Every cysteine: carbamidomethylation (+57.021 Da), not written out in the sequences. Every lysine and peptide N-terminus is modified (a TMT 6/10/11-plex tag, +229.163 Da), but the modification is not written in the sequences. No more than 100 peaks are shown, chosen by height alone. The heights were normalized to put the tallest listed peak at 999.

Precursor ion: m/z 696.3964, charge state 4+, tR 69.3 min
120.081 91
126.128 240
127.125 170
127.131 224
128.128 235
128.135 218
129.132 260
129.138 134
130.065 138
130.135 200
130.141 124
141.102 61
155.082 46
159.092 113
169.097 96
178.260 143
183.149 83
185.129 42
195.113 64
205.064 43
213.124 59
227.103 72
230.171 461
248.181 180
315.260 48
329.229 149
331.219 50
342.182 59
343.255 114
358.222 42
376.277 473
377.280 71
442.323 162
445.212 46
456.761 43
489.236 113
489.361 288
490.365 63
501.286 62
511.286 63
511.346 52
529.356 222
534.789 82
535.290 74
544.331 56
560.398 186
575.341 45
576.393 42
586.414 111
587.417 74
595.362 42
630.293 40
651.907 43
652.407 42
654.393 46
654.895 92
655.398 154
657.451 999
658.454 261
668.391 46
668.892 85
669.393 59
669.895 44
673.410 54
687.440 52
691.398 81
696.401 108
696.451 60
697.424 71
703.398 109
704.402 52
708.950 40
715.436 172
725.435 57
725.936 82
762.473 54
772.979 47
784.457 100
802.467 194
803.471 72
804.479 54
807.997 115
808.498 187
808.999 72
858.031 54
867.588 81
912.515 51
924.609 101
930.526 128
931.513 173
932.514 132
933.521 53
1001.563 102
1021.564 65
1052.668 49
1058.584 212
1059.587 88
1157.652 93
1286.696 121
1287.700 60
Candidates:
- IVSWSQAGVEPSIM[+15.9949]GAGPIPAIK - 0.99
Elemental formula: C121[13C]8H210N28[15N]2O35S
Error: +2.2 ppm
Share of listed intensity explained: 66%
Taxon: Cricetulus griseus
Measured neutral mass: 2781.556 Da
Residues the ladder does not order: P11-M14, G15-A16, P18-I19
Annotated peaks:
m/z 126.128: tag reporter
m/z 127.125: tag reporter
m/z 127.131: tag reporter
m/z 128.128: tag reporter
m/z 128.135: tag reporter
m/z 129.132: tag reporter
m/z 129.138: tag reporter
m/z 130.135: tag reporter
m/z 130.141: tag reporter
m/z 141.102: internal-PA-CO
m/z 155.082: internal-GP
m/z 159.092: imm(W)
m/z 169.097: internal-PA
m/z 185.129: internal-AI
m/z 205.064: internal-M[+15.9949]G
m/z 227.103: internal-EP
m/z 230.171: cleaved tag
m/z 315.260: a1
m/z 329.229: y4^2
m/z 343.255: b1
m/z 376.277: y1
m/z 377.280: y1 isotope
m/z 442.323: b2
m/z 445.212: internal-PSIM[+15.9949]
m/z 489.361: y2
m/z 490.365: y2 isotope
m/z 511.346: b3-H2O
m/z 529.356: b3
m/z 560.398: y3
m/z 657.451: y4
m/z 658.454: y4 isotope
m/z 687.440: a4
m/z 696.401: precursor^4
m/z 715.436: b4
m/z 784.457: b5-H2O
m/z 802.467: b5
m/z 803.471: b5 isotope
m/z 804.479: b5 2nd isotope
m/z 867.588: y6
m/z 912.515: b6-H2O
m/z 924.609: y7
m/z 930.526: b6
m/z 1001.563: b7
m/z 1052.668: y9
m/z 1058.584: b8
m/z 1059.587: b8 isotope
m/z 1157.652: b9
m/z 1286.696: b10
m/z 1287.700: b10 isotope

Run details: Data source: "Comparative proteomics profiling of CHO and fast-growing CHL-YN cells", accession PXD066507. This one is from Cricetulus griseus. The proteins underwent trypsin digestion. Fragmentation by HCD; spectra measured on Orbitrap Fusion Lumos.